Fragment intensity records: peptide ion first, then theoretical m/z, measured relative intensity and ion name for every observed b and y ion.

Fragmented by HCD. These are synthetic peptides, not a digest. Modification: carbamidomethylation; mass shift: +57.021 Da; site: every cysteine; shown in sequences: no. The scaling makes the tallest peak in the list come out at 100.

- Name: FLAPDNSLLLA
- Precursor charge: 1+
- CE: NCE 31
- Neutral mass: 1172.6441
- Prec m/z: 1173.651
# Product m/z, relative abundance, Ion
261.1598, 65, b2+
332.1969, 49, b3+
544.2766, 43, b5+
745.3515, 77, b7+
842.4618, 90, y8+
858.4356, 100, b8+
913.4989, 25, y9+
971.5197, 78, b9+
1084.6038, 23, b10+

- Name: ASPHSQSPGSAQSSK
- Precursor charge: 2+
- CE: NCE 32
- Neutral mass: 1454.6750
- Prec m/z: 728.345
# Product m/z, relative abundance, Ion
147.1128, 6, y1+
234.1448, 6, y2+
321.1768, 9, y3+
393.1881, 5, b4+
600.7838, 27, y12++
649.3102, 100, y13++
695.3107, 6, b7+
761.3788, 30, y8+
848.4108, 16, y9+
1063.5015, 44, y11+
1200.5603, 7, y12+

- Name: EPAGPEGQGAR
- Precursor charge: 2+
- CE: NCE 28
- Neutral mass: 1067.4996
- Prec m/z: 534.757
# Product m/z, relative abundance, Ion
175.1190, 21, y1+
227.1026, 28, b2+
303.1775, 45, y3+
309.1537, 21, y6++
357.6801, 100, y7++
386.1908, 79, y8++
421.7094, 57, y9++
470.2358, 20, y10++
488.2576, 98, y5+
617.3002, 25, y6+
714.3529, 71, y7+
771.3744, 41, y8+
842.4115, 34, y9+

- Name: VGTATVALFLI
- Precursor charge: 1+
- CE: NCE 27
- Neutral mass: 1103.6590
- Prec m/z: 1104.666
# Product m/z, relative abundance, Ion
329.1819, 18, b4+
600.3351, 32, b7+
713.4192, 83, b8+
860.4876, 100, b9+

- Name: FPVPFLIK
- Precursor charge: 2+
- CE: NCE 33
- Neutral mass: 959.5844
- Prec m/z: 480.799
# Product m/z, relative abundance, Ion
147.1128, 17, y1+
245.1284, 30, b2+
260.1969, 8, y2+
309.2047, 9, y5++
344.1969, 7, b3+
373.2809, 5, y3+
407.2653, 20, y7++
617.4021, 100, y5+
701.4021, 4, b6+
716.4705, 20, y6+
813.5233, 25, y7+

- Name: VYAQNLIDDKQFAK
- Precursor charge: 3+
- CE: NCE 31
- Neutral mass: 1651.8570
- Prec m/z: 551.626
# Product m/z, relative abundance, Ion
147.1128, 10, y1+
183.1128, 1, y3++
218.1499, 7, y2+
247.1421, 1, y4++
263.1390, 23, b2+
334.1761, 3, b3+
365.2183, 7, y3+
368.7030, 4, y6++
426.2165, 1, y7++
462.2347, 1, b4+
482.7585, 4, y8++
493.2769, 6, y4+
539.3006, 4, y9++
576.2776, 3, b5+
596.3220, 16, y10++
621.3719, 9, y5+
660.3513, 16, y11++
689.3617, 14, b6+
695.8699, 100, y12++
736.3988, 8, y6+
777.4016, 46, y13++
851.4258, 30, y7+
964.5098, 32, y8+
1077.5939, 9, y9+
1191.6368, 15, y10+

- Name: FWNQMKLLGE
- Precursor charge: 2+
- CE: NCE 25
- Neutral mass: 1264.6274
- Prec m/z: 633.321
# Product m/z, relative abundance, Ion
148.0604, 16, y1+
205.0819, 61, y2+
318.1660, 13, y3+
334.1550, 71, b2+
409.7257, 1, y7++
418.1996, 1, b6++
431.2500, 5, y4+
448.1979, 10, b3+
466.7471, 5, y8++
474.7416, 9, b7++
531.2837, 5, b8++
559.3450, 21, y5+
559.7868, 14, y9++
559.7944, 14, b9++
576.2565, 11, b4+
690.3855, 27, y6+
707.2970, 11, b5+
818.4440, 19, y7+
835.3920, 6, b6+
932.4870, 100, y8+
948.4760, 31, b7+
1061.5601, 43, b8+
1118.5663, 12, y9+
1118.5815, 12, b9+

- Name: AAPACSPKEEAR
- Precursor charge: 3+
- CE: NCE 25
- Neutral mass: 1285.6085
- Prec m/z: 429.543
# Product m/z, relative abundance, Ion
143.0815, 12, b2+
175.1190, 1, y1+
240.1343, 1, b3+
246.1561, 6, y2+
252.6243, 1, y4++
311.1714, 1, b4+
316.6718, 1, y5++
365.1981, 1, y6++
375.1987, 2, y3+
408.7141, 1, y7++
488.7295, 12, y8++
504.2412, 3, y4+
524.2480, 22, y9++
572.7744, 100, y10++
608.2930, 2, y11++
632.3362, 1, y5+
729.3890, 4, y6+
816.4210, 2, y7+
976.4517, 2, y8+
1047.4888, 1, y9+

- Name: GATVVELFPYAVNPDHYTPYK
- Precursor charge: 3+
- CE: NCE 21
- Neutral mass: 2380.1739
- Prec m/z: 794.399
# Product m/z, relative abundance, Ion
129.0659, 2, b2+
147.1128, 1, y1+
230.1135, 17, b3+
329.1819, 29, b4+
407.2289, 4, y3+
428.2504, 16, b5+
508.2766, 1, y4+
557.2930, 9, b6+
567.7643, 1, y9++
617.2986, 1, y10++
652.8171, 1, y11++
670.3770, 13, b7+
734.3488, 2, y12++
782.8752, 69, y13++
808.3988, 1, y6+
817.4454, 6, b8+
856.4094, 79, y14++
912.9514, 39, y15++
977.4727, 87, y16++
1020.4785, 5, y8+
1027.0070, 100, y17++
1076.5411, 12, y18++
1077.5615, 10, b10+
1127.0649, 2, y19++
1134.5215, 4, y9+
1233.5898, 2, y10+
1304.6270, 1, y11+
1467.6903, 1, y12+
1564.7430, 4, y13+

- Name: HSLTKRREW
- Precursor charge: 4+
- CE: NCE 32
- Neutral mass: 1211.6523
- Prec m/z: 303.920
# Product m/z, relative abundance, Ion
205.0972, 6, y1+
225.0982, 100, b2+
293.8472, 4, b7+++
336.8614, 8, b8+++
338.1823, 13, b3+
387.7221, 31, y5++
438.2459, 33, y6++
490.2408, 7, y3+